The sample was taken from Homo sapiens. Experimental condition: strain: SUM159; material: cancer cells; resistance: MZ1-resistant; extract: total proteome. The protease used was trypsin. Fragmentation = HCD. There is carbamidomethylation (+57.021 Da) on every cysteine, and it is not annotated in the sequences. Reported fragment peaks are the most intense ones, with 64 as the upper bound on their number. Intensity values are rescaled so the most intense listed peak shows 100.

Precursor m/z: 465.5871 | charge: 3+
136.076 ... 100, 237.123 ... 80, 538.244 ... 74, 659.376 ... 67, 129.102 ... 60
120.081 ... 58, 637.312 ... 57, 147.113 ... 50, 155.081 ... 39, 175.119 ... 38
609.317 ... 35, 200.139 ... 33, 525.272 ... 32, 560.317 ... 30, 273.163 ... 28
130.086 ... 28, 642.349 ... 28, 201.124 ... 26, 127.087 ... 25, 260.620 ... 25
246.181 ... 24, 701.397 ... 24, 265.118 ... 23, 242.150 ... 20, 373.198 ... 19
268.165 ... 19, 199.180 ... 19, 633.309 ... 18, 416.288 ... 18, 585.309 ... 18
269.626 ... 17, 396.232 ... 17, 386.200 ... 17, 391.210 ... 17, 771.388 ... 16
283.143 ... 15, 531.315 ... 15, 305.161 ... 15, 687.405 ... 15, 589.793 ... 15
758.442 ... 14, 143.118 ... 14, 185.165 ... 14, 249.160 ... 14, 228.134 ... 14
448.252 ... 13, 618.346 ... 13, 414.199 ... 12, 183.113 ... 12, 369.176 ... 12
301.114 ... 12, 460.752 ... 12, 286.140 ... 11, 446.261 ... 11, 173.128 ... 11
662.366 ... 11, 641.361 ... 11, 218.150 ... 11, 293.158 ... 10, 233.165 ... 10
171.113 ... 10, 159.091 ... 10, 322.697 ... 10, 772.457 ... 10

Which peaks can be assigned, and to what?
y1 +K 147.113, y2 +V 246.181, y4 +GI 416.288, y5 +D 531.315, y6 +Q 659.376, y7 +V 758.442, b3 +RFS 391.210, b4 +M[Oxidation] 538.244, b4^2 269.626, b5 +V 637.312, y1-18 129.102, y1-17 130.086, y6-18 641.361, y6-17 642.349, b3-18 373.198, b4-18^2 260.620, a5 609.317, internal-DGI 286.140, internal-QDG 301.114, internal-QDGI 414.199, F immonium 120.081

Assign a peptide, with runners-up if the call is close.
RFSM[Oxidation]VVQDGIVK (confidence 99%)

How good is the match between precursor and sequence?
Since the calculated m/z is 465.5869, the error works out to +0.5 ppm.